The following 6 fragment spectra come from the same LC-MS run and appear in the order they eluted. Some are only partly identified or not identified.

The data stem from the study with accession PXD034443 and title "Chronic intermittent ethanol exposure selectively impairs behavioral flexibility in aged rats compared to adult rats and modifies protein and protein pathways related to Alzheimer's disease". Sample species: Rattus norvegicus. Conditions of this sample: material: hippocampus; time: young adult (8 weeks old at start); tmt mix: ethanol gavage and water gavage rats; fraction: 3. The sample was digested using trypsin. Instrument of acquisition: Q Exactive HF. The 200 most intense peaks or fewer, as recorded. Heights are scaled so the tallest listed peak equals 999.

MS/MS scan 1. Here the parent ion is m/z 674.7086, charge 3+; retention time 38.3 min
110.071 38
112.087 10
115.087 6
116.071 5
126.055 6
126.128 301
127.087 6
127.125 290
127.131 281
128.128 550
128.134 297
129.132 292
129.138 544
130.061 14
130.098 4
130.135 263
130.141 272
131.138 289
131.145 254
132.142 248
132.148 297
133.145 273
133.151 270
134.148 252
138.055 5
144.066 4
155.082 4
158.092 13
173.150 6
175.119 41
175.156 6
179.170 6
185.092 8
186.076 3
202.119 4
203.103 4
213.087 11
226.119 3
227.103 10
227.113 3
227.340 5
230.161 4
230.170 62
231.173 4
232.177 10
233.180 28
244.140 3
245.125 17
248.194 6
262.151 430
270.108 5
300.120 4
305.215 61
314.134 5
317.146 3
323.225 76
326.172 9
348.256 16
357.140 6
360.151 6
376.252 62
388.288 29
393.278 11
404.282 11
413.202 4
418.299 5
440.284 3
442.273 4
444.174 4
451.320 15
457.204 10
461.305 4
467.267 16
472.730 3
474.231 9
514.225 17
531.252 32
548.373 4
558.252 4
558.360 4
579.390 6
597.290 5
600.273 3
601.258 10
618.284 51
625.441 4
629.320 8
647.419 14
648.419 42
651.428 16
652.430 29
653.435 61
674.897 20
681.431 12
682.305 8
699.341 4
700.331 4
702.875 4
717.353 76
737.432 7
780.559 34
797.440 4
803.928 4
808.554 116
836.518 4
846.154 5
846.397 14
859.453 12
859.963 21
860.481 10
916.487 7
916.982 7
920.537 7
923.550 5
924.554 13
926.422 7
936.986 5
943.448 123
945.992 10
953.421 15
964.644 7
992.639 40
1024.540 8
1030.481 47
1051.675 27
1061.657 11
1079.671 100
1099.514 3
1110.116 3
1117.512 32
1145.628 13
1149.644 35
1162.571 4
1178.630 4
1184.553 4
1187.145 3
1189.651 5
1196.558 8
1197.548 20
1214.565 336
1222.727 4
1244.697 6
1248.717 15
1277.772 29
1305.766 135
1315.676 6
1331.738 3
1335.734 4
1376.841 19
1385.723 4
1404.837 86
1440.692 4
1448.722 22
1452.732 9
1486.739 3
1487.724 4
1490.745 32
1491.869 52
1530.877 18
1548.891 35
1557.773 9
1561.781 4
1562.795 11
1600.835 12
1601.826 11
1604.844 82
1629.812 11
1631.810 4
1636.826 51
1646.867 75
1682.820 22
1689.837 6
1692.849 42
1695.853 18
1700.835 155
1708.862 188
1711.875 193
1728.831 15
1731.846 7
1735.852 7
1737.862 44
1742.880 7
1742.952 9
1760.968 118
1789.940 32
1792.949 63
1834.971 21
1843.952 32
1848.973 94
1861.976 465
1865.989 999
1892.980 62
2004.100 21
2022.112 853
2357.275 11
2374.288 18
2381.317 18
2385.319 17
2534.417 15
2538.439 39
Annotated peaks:
175.119: y1
262.151: y2
474.231: y4
531.252: y5
618.284: y6
717.353: y7
846.397: y8
943.448: y9
1030.481: y10
1117.512: y11
1214.565: y12
1646.867: y13
376.252: b1
808.554: b2
992.639: b4
1079.671: b5
1305.766: b7
1404.837: b8
1491.869: b9
1548.891: b10
1760.968: b12
158.092: y1-NH3
244.140: y2-H2O
245.125: y2-NH3
360.151: y3-NH3
457.204: y4-NH3
514.225: y5-NH3
600.273: y6-H2O
601.258: y6-NH3
699.341: y7-H2O
700.331: y7-NH3
926.422: y9-NH3
1196.558: y12-H2O
1197.548: y12-NH3
1061.657: b5-H2O
737.432: b9-H2O++
1530.877: b10-H2O
1742.952: b12-H2O
348.256: a1
780.559: a2
964.644: a4
1051.675: a5
1277.772: a7
1376.841: a8
2022.112: precursor
270.108: internal-GPD
300.120: internal-PDS
314.134: internal-SPE
326.172: internal-PEV
357.140: internal-SGPD
413.202: internal-SPEV
597.290: internal-PSSPEV
112.087: R-NH3 immonium
305.215: cleaved tag
126.128: tag reporter
127.125: tag reporter
127.131: tag reporter
128.128: tag reporter
128.134: tag reporter
129.132: tag reporter
129.138: tag reporter
130.135: tag reporter
130.141: tag reporter
131.138: tag reporter
131.145: tag reporter
132.142: tag reporter
132.148: tag reporter
133.145: tag reporter
133.151: tag reporter
134.148: tag reporter
Candidates: {"[+304.2071]-AK[+304.2071]PSSPEVSGPDSR": "99%"}

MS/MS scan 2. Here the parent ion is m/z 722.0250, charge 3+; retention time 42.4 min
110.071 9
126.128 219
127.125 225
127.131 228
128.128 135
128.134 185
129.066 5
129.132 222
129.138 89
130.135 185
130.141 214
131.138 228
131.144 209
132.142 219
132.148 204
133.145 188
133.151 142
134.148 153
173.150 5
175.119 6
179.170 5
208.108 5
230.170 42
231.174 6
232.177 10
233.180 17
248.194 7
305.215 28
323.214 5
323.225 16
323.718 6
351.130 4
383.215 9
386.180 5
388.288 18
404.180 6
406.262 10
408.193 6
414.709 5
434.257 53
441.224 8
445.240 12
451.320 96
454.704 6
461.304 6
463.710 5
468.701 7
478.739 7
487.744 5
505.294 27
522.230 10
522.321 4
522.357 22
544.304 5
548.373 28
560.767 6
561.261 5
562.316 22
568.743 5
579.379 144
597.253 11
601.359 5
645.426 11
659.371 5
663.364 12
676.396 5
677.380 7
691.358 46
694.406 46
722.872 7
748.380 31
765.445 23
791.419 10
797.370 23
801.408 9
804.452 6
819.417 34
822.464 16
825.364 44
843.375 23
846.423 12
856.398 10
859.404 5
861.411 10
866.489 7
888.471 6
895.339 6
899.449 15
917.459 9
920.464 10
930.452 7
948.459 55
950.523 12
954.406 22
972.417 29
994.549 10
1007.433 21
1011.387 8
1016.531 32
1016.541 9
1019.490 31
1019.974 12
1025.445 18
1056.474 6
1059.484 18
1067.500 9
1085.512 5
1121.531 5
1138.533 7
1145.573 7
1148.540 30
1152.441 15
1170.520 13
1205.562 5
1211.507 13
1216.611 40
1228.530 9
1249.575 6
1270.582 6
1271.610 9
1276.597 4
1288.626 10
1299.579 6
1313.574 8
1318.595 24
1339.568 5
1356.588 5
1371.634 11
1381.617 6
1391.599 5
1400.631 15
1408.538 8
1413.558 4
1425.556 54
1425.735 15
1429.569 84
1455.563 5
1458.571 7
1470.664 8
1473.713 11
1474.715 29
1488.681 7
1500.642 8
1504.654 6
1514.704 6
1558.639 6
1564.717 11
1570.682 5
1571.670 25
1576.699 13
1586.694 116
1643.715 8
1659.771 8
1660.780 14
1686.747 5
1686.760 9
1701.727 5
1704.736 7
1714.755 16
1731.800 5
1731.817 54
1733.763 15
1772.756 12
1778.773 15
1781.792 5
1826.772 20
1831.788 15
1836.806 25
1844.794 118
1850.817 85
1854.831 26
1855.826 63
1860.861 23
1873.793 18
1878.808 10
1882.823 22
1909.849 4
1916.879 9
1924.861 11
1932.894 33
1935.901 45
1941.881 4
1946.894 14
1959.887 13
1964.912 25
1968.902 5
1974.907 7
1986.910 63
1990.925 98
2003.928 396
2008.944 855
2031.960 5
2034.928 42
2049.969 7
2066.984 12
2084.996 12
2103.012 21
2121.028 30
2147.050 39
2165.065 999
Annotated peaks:
451.320: y1
522.357: y2
579.379: y3
694.406: y4
765.445: y5
866.489: y6
994.549: y8
1145.573: y9
1216.611: y10
1473.713: y13
1659.771: y15
434.257: b1
505.294: b2
562.316: b3
691.358: b4
748.380: b5
819.417: b6
948.459: b7
1019.490: b8
1170.520: b9
1470.664: b13
676.396: y4-H2O
677.380: y4-NH3
544.304: b3-H2O
801.408: b6-H2O
930.452: b7-H2O
1381.617: b12-H2O
406.262: a1
663.364: a4
791.419: a6
920.464: a7
305.215: cleaved tag
126.128: tag reporter
127.125: tag reporter
127.131: tag reporter
128.128: tag reporter
128.134: tag reporter
129.132: tag reporter
129.138: tag reporter
130.135: tag reporter
130.141: tag reporter
131.138: tag reporter
131.144: tag reporter
132.142: tag reporter
132.148: tag reporter
133.145: tag reporter
133.151: tag reporter
134.148: tag reporter
1660.780: y15 13C
Candidates: {"[+304.2071]-EAGEGAEAEGATADGAK[+304.2071] plus a sodium ion in place of a proton (+21.982 Da), site not determined": "40%"}

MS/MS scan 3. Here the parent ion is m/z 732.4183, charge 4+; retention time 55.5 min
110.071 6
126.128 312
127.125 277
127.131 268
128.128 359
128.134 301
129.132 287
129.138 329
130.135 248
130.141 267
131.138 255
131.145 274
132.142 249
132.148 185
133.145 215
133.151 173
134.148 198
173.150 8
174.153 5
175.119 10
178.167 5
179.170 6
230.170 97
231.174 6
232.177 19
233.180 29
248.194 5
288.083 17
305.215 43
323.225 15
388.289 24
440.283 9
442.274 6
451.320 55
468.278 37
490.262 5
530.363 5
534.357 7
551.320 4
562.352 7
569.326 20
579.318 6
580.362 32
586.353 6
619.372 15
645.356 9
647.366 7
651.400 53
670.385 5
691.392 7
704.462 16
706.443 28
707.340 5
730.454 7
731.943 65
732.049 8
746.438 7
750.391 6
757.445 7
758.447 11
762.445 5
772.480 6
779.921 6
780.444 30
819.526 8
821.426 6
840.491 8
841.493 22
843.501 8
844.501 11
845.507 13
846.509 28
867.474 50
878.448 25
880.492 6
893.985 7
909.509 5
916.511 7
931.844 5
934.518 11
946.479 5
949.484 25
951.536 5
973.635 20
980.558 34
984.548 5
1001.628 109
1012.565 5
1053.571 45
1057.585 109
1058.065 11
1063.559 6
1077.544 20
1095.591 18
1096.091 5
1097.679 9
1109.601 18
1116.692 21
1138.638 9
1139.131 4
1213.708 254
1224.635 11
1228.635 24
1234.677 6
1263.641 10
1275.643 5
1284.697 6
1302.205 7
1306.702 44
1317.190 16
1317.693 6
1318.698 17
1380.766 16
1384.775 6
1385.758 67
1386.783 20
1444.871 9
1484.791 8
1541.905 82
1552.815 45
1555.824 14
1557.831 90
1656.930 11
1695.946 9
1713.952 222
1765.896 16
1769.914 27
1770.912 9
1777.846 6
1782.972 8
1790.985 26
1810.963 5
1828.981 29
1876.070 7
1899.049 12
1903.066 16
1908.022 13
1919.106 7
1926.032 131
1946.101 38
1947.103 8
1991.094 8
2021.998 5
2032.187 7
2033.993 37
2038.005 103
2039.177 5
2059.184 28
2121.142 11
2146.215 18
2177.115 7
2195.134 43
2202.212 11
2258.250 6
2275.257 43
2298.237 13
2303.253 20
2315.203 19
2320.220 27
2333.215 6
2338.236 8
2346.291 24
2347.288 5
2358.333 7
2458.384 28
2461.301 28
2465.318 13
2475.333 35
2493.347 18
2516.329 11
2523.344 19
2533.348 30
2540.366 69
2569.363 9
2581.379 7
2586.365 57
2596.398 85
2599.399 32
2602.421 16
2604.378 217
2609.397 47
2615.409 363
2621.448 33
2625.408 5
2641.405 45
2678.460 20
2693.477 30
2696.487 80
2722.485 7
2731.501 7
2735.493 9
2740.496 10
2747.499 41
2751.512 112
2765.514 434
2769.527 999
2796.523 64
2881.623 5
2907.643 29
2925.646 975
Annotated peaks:
451.320: y1
580.362: y2
651.400: y3
780.444: y4
867.474: y5
980.558: y6
1109.601: y7
1541.905: y8
1656.930: y9
1713.952: y10
1828.981: y11
1926.032: y12
2358.333: y13
468.278: b1
569.326: b2
1001.628: b3
1213.708: b5
1385.758: b7
1138.638: b12++
562.352: y2-H2O
1695.946: y10-H2O
1810.963: y11-H2O
1908.022: y12-H2O
551.320: b2-H2O
2258.250: b12-H2O
440.283: a1
973.635: a3
305.215: cleaved tag
126.128: tag reporter
127.125: tag reporter
127.131: tag reporter
128.128: tag reporter
128.134: tag reporter
129.132: tag reporter
129.138: tag reporter
130.135: tag reporter
130.141: tag reporter
131.138: tag reporter
131.145: tag reporter
132.142: tag reporter
132.148: tag reporter
133.145: tag reporter
133.151: tag reporter
134.148: tag reporter
1139.131: b12++ 13C
Candidates: {"[+304.2071]-YTK[+304.2071]PN[+0.9840]GDK[+304.2071]ELSEAEK[+304.2071]": "99%"}

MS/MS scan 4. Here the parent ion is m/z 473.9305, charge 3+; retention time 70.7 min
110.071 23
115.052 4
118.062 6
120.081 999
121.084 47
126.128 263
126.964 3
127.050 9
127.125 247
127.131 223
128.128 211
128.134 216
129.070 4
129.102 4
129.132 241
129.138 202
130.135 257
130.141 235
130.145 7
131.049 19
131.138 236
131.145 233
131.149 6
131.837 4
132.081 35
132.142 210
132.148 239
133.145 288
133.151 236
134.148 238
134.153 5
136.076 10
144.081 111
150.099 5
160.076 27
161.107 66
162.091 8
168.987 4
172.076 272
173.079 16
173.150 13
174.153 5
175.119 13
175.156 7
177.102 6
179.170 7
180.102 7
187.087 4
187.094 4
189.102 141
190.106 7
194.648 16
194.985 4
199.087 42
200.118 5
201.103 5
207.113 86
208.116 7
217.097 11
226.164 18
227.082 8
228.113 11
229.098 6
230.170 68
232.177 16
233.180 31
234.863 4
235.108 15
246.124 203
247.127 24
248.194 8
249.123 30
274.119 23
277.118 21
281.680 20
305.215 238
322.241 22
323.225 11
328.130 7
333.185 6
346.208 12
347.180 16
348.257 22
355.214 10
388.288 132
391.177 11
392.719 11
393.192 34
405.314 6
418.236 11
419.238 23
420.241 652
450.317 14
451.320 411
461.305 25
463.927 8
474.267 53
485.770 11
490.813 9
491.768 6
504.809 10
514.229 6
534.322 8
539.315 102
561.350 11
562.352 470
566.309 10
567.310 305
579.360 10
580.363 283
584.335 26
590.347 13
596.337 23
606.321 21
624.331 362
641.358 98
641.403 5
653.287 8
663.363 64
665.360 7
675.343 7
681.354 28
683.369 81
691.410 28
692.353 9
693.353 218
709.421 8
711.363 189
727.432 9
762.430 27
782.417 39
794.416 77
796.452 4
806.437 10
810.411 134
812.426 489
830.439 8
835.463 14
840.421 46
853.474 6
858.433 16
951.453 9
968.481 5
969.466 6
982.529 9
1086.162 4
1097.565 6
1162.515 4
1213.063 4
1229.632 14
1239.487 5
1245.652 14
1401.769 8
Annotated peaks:
451.320: y1
226.164: y1++
562.352: y2
281.680: y2++
709.421: y3
355.214: y3++
796.452: y4
853.474: y5
420.241: b1
567.310: b2
624.331: b3
711.363: b4
858.433: b5
969.466: b6
691.410: y3-H2O
346.208: y3-H2O++
835.463: y5-H2O
418.236: y5-H2O++
982.529: y6-H2O
491.768: y6-H2O++
606.321: b3-H2O
693.353: b4-H2O
840.421: b5-H2O
951.453: b6-H2O
539.315: a2
596.337: a3
683.369: a4
830.439: a5
207.113: internal-SF-CO
217.097: internal-SF-H2O
235.108: internal-SF
120.081: F immonium
305.215: cleaved tag
126.128: tag reporter
127.125: tag reporter
127.131: tag reporter
128.128: tag reporter
128.134: tag reporter
129.132: tag reporter
129.138: tag reporter
130.135: tag reporter
130.141: tag reporter
130.145: tag reporter
131.138: tag reporter
131.145: tag reporter
131.149: tag reporter
132.142: tag reporter
132.148: tag reporter
133.145: tag reporter
133.151: tag reporter
134.148: tag reporter
134.153: tag reporter
121.084: F immonium 13C
208.116: internal-SF-CO 13C
Candidates: {"[+304.2071]-DFGSFE[-18.0106]K[+304.2071]": "90%"}

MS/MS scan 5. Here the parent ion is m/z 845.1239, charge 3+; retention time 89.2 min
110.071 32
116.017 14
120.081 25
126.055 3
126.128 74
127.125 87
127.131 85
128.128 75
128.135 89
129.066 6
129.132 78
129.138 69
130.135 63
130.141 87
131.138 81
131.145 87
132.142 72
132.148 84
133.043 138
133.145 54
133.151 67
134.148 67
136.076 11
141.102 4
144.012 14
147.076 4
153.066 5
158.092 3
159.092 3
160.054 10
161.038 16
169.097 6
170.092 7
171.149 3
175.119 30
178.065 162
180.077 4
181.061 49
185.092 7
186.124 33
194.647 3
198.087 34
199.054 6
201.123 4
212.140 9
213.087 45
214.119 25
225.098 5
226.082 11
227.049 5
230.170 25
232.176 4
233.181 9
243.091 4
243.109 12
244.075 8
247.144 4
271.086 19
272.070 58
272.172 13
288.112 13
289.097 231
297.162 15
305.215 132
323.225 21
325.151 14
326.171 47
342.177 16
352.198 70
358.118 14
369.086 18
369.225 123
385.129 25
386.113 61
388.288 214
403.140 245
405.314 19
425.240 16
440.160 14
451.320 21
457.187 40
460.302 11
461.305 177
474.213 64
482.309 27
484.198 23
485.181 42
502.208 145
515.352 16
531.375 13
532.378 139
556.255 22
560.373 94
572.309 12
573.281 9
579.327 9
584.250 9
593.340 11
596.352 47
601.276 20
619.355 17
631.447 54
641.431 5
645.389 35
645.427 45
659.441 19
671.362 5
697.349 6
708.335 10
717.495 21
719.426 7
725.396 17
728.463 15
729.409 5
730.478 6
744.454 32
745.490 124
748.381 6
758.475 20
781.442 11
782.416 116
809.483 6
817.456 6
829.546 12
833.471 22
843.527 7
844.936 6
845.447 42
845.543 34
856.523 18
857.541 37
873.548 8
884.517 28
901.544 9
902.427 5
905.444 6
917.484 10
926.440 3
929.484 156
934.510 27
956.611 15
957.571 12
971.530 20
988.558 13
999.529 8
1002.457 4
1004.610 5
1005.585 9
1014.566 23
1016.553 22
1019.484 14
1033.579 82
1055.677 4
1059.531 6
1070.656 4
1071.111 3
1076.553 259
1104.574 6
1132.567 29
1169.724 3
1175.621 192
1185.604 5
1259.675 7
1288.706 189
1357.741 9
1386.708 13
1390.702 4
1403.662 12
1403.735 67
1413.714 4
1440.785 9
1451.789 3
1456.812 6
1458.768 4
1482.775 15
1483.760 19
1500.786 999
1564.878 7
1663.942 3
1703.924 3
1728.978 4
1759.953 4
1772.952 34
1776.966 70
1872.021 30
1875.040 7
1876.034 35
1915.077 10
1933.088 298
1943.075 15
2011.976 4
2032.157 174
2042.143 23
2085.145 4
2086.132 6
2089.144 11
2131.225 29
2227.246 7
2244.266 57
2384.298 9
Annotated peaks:
175.119: y1
272.172: y2
369.225: y3
482.309: y4
596.352: y5
725.396: y6
782.416: y7
929.484: y8
1076.553: y9
1175.621: y10
1288.706: y11
1403.735: y12
1500.786: y13
1933.088: y14
2032.157: y15
2131.225: y16
289.097: b2
403.140: b3
502.208: b4
601.276: b5
1033.579: b6
729.409: b10++
158.092: y1-NH3
352.198: y3-NH3
579.327: y5-NH3
1059.531: y9-NH3
1386.708: y12-NH3
1482.775: y13-H2O
1483.760: y13-NH3
1915.077: y14-H2O
2227.246: y17-H2O
271.086: b2-H2O
272.070: b2-NH3
385.129: b3-H2O
386.113: b3-NH3
484.198: b4-H2O
485.181: b4-NH3
584.250: b5-NH3
1016.553: b6-NH3
671.362: b9-NH3++
1440.785: b10-NH3
474.213: a4
573.281: a5
1005.585: a6
185.092: internal-PD-CO
186.124: internal-NV-CO
213.087: internal-PD
214.119: internal-NV
243.109: internal-QN
247.144: internal-VF
326.171: internal-PDI
342.177: internal-QNV
425.240: internal-PDIV
532.378: internal-VK[+304.2071]
572.309: internal-PDIVF
631.447: internal-VVK[+304.2071]
645.389: internal-K[+304.2071]PD
744.454: internal-VK[+304.2071]PD
745.490: internal-NVVK[+304.2071]
758.475: internal-K[+304.2071]PDI
120.081: F immonium
133.043: C(cam) immonium
305.215: cleaved tag
126.128: tag reporter
127.125: tag reporter
127.131: tag reporter
128.128: tag reporter
128.135: tag reporter
129.132: tag reporter
129.138: tag reporter
130.135: tag reporter
130.141: tag reporter
131.138: tag reporter
131.145: tag reporter
132.142: tag reporter
132.148: tag reporter
133.145: tag reporter
133.151: tag reporter
134.148: tag reporter
Candidates: {"C[+57.0215]QNVVK[+304.2071]PDIVFFGENLPPR": "99%"}

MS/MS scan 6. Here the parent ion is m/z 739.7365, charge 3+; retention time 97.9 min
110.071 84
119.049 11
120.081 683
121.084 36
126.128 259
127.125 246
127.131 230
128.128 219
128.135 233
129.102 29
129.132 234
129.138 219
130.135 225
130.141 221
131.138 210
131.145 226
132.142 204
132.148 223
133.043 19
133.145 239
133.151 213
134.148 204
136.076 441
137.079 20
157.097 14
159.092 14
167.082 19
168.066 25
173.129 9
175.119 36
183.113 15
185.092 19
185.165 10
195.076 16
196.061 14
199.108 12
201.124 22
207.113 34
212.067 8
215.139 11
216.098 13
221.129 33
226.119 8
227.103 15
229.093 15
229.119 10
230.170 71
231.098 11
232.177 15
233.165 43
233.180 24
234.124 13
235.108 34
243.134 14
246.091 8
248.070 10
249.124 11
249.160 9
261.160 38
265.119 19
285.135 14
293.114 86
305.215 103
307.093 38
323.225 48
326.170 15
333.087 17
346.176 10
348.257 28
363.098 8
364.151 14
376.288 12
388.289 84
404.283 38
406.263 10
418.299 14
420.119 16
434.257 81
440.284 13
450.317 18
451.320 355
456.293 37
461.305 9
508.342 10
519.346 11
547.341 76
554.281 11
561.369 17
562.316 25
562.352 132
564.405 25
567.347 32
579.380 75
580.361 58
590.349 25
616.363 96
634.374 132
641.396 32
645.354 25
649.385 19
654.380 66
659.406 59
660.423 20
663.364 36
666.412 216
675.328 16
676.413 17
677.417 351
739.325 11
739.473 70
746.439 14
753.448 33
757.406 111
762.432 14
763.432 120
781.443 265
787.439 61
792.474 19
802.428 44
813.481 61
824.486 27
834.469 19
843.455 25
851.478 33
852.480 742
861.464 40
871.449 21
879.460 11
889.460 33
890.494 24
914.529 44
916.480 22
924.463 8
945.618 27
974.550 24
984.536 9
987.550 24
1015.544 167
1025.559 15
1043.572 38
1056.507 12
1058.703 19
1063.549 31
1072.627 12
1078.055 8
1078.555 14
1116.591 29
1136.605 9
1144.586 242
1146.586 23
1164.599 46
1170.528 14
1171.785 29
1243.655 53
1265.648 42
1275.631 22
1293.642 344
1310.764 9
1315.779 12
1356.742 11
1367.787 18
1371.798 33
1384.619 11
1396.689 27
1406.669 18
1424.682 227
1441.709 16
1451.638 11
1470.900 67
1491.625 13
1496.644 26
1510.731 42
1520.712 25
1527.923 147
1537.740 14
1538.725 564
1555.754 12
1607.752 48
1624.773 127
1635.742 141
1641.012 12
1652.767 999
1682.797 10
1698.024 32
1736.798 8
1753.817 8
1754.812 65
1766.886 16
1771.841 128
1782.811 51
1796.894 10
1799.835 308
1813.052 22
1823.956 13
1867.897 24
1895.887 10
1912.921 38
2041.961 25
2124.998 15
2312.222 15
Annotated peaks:
451.320: y1
580.361: y2
677.417: y3
861.464: y5
974.550: y6
434.257: b1
547.341: b2
634.374: b3
781.443: b4
852.480: b5
1015.544: b6
1144.586: b7
1243.655: b8
1356.742: b9
1766.886: b13
562.352: y2-H2O
659.406: y3-H2O
757.406: y4-NH3
843.455: y5-H2O
616.363: b3-H2O
763.432: b4-H2O
834.469: b5-H2O
406.263: a1
519.346: a2
753.448: a4
824.486: a5
987.550: a6
1116.591: a7
167.082: internal-N[-17.0265]P-CO
173.129: internal-IS-CO
183.113: internal-IS-H2O
195.076: internal-N[-17.0265]P
199.108: internal-PE-CO
201.124: internal-IS
207.113: internal-SF-CO
227.103: internal-PE
229.119: internal-EV
235.108: internal-SF
265.119: internal-YE-CO
293.114: internal-YE
364.151: internal-AYE
120.081: F immonium
136.076: Y immonium
305.215: cleaved tag
126.128: tag reporter
127.125: tag reporter
127.131: tag reporter
128.128: tag reporter
128.135: tag reporter
129.132: tag reporter
129.138: tag reporter
130.135: tag reporter
130.141: tag reporter
131.138: tag reporter
131.145: tag reporter
132.142: tag reporter
132.148: tag reporter
133.145: tag reporter
133.151: tag reporter
134.148: tag reporter
121.084: F immonium 13C
137.079: Y immonium 13C
Candidates: {"[+304.2071]-EISFAYEVLSN[-17.0265]PEK[+304.2071]": "75%"}